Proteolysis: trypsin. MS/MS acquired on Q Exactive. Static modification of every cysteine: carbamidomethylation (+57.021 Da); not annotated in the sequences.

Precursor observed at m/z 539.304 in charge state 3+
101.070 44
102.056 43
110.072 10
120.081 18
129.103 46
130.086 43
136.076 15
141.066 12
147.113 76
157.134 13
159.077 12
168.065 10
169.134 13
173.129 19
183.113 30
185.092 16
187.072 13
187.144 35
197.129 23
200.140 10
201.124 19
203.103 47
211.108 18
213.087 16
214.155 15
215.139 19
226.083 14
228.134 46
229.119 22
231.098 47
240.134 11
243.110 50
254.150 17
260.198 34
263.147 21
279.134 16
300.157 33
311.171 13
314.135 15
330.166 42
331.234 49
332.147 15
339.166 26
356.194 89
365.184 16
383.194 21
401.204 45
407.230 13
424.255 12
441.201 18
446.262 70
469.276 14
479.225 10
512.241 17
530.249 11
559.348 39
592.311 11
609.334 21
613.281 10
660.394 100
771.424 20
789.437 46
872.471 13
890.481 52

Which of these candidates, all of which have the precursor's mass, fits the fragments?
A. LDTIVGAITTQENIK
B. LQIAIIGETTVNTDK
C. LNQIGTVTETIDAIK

Option C: LNQIGTVTETIDAIK. Matches (b and y ions) = 4 for A, 1 for B and 11 for C.

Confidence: 99%
Annotated peaks:
101.07	imm Q
102.06	imm E
129.10	y1-18
130.09	y1-17
141.07	internal GT-18
147.11	y1
159.08	internal GT
173.13	internal TV-28
183.11	internal TV-18
187.07	internal DA
187.14	internal TI-28
197.13	internal TI-18
200.14	a2
201.12	internal TV
203.10	internal TE-28
211.11	b2-17
213.09	internal TE-18
215.14	internal TI
228.13	b2
229.12	internal ID
231.10	internal TE
243.11	internal NQ
260.20	y2
300.16	internal IDA
314.14	internal TET-18
330.17	internal VTE
331.23	y3
332.15	internal TET
339.17	b3-17
356.19	b3
401.20	internal TIDA
446.26	y4
469.28	b4
559.35	y5
609.33	b6-18
660.39	y6
771.42	y7-18
789.44	y7
872.47	y8-18
890.48	y8